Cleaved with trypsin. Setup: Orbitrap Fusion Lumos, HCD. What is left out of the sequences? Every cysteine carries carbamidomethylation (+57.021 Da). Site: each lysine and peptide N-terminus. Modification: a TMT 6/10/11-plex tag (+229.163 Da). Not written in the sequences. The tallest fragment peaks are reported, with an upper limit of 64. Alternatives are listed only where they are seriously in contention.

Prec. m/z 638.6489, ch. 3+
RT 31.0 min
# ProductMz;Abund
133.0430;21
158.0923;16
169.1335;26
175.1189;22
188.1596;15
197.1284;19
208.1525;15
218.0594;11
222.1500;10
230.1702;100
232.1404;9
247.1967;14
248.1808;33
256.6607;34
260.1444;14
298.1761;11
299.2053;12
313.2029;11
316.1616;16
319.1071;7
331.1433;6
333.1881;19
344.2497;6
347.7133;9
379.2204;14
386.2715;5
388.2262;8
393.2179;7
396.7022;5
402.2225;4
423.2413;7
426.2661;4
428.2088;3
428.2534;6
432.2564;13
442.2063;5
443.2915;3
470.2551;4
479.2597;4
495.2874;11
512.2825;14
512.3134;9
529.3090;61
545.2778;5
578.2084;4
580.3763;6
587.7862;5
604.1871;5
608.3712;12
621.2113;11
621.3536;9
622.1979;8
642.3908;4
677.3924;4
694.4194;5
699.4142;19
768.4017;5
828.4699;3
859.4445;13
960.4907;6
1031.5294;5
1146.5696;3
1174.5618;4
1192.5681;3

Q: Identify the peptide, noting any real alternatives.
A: RGS[Phospho]LCATCGLPVTGR
How sure: firm, 99%
Alternatives: none close

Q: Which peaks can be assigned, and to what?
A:
ion	m/z
imm C(cam)	133.0430
y1-NH3	158.0923
internal PV-CO	169.1335
y1	175.1189
internal PV	197.1284
internal CG	218.0594
b2 2+	222.1500
intact tag	230.1702
y2	232.1404
b3-H3PO4 2+	256.6607
internal PVT	298.1761
b4-H3PO4 2+	313.2029
y3-NH3	316.1616
internal TCG	319.1071
internal CGL	331.1433
y3	333.1881
b1	386.2715
b5-H3PO4 2+	393.2179
b2-NH3	426.2661
y4	432.2564
b5 2+	442.2063
b2	443.2915
b7-H3PO4 2+	479.2597
y5-NH3	512.2825
b3-H3PO4	512.3134
y5	529.3090
b9-H3PO4 2+	587.7862
y6	642.3908
y7	699.4142
y8	859.4445
y9	960.4907
y10	1031.5294
b9-H3PO4	1174.5618